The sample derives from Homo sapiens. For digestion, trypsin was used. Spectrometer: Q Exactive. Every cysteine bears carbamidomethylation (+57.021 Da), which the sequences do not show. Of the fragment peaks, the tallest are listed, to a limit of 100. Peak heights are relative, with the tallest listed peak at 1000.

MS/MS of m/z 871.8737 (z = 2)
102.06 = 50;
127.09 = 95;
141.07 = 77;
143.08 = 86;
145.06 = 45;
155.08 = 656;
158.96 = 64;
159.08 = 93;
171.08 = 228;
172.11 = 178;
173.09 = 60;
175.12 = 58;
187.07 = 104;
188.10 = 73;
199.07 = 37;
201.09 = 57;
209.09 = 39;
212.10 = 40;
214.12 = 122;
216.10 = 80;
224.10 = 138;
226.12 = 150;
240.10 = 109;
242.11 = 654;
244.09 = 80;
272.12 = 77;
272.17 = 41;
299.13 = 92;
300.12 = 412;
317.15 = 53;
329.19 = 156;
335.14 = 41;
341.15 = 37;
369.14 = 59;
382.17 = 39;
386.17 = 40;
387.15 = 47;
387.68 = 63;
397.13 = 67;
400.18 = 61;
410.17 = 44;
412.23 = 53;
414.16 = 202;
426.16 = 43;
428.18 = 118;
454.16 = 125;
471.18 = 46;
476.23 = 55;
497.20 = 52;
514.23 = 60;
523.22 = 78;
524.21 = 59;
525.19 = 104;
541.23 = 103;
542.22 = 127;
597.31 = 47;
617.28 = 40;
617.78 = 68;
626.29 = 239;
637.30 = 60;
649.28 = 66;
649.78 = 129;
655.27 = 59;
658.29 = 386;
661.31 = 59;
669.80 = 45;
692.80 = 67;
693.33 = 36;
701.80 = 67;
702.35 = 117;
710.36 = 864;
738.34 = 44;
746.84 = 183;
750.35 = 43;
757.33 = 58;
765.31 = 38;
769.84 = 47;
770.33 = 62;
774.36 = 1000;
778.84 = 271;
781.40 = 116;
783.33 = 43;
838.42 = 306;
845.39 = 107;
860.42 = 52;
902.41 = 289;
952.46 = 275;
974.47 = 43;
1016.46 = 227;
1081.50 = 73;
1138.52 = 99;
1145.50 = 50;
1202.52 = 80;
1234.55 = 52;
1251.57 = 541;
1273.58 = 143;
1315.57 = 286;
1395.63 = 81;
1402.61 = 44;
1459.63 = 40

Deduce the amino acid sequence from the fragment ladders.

At charge 2+, a precursor m/z of 871.8737 gives a neutral mass of 1741.733 Da.

Here is the y series, read from the C-terminus and starting from water plus a proton (19.018):
y1 175.12: +156.10 = R
y2 272.17: +97.05 = P
y3 329.19: +57.02 = G
y4 476.23: +147.04 = M(+15.99)
y6 661.31: +185.08 = a gap that may be A + N, or G + Q (this step gives no order)
y7 774.36: +113.05 = P(+15.99)
y8 845.39: +71.03 = A
y9 902.41: +57.02 = G
y10 1016.46: +114.05 = N
y11 1145.50: +129.04 = E
y12 1202.52: +57.02 = G
y13 1315.57: +113.05 = P(+15.99)
y14 1402.61: +87.04 = S
y15 1459.63: +57.02 = G
Taking the last y ion from MH+ leaves 283.11 = a gap (residues unknown)

The b ions, taken from the N-terminus, build up from a proton (1.007):
b ion 187.07: +186.06 = a gap that may be W, or A + D, or E + G (this step gives no order)
b ion 341.15: +154.08 = a gap that may be G + P (this step gives no order)
b ion 428.18: +87.03 = S
b ion 541.23: +113.05 = P(+15.99)

Given the precursor mass, the b ion at 187.07 and the y ion at 1459.63 break bonds that are 97.05 apart: P

So far the sequence reads (186.06 Da)PGSP[Oxidation]GENGAP[Oxidation](185.08 Da)M[Oxidation]GPR, with masses in place of the unread parts.

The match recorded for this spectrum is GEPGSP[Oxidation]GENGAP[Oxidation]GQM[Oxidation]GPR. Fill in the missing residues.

GE accounts for the 186.06 gap (calc. 186.064).
GQ accounts for the 185.08 gap (calc. 185.080).
Total: 1741.733 Da calculated, 1741.733 Da from the precursor.

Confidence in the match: high
Peak annotations: immonium E 102.06 | a2 159.08 | y1 175.12 | b2 187.07 | internal-PGS-H2O 224.10 | internal-PGS 242.11 | y2 272.17 | internal-P[Oxidation]GQ 299.13 | internal-P[Oxidation]GE 300.12 | y3 329.19 | b4 341.15 | internal-SP[Oxidation]GE 387.15 | a5 400.18 | b5-H2O 410.17 | y4-CH4SO 412.23 | internal-P[Oxidation]GEN 414.16 | b5 428.18 | internal-P[Oxidation]GENG 471.18 | y4 476.23 | b6-H2O 523.22 | b6 541.23 | internal-P[Oxidation]GENGA 542.22 | y6-CH4SO 597.31 | y13-CH4SO^2 626.29 | y13-H2O^2 649.28 | y13-NH3^2 649.78 | y13^2 658.29 | y6 661.31 | y14-CH4SO^2 669.80 | y14-H2O^2 692.80 | y14^2 701.80 | y7-CH4SO 710.36 | y16-CH4SO^2 746.84 | y7-NH3 757.33 | y16-H2O^2 769.84 | y16-NH3^2 770.33 | y7 774.36 | y16^2 778.84 | y8-CH4SO 781.40 | y9-CH4SO 838.42 | y8 845.39 | y9 902.41 | y10-CH4SO 952.46 | y10 1016.46 | y11-CH4SO 1081.50 | y12-CH4SO 1138.52 | y11 1145.50 | y12 1202.52 | y13-CH4SO 1251.57 | y13 1315.57 | y15-CH4SO 1395.63 | y14 1402.61 | y15 1459.63